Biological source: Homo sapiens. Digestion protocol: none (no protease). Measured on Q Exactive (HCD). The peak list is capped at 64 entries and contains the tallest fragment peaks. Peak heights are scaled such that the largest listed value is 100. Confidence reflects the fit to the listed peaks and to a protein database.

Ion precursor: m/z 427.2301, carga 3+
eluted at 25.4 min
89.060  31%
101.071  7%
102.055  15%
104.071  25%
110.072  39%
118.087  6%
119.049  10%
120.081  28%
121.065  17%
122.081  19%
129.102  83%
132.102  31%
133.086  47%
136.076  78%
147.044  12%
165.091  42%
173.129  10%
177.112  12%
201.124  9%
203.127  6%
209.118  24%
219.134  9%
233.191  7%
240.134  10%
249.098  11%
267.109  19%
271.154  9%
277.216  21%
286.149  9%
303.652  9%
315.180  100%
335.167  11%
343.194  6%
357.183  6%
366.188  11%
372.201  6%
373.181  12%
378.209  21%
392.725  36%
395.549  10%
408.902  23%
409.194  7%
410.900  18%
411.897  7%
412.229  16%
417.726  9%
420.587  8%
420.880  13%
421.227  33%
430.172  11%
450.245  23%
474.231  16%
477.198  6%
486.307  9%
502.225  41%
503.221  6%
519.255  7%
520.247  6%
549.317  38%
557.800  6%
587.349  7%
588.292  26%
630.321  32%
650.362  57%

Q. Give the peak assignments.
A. 450.245 [y3], 549.317 [y4], 650.362 [y5], 286.149 [b2], 373.181 [b3], 502.225 [b4], 630.321 [b5], 366.188 [b6^2+], 557.800 [b9^2+], 357.183 [b6-H2O^2+], 474.231 [a4], 421.227 [parent-H2O^3+], 101.071 [imm. Q], 102.055 [imm. E], 120.081 [imm. F]

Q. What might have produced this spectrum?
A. RESEKTVRQF 0.99

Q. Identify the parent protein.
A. Centrosomal protein of 63 kDa (CEP63, Q96MT8), residues 690 to 699.

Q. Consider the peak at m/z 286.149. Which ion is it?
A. That's b2 at m/z 286.149, in other words the first 2 residues (RE), charge 1+.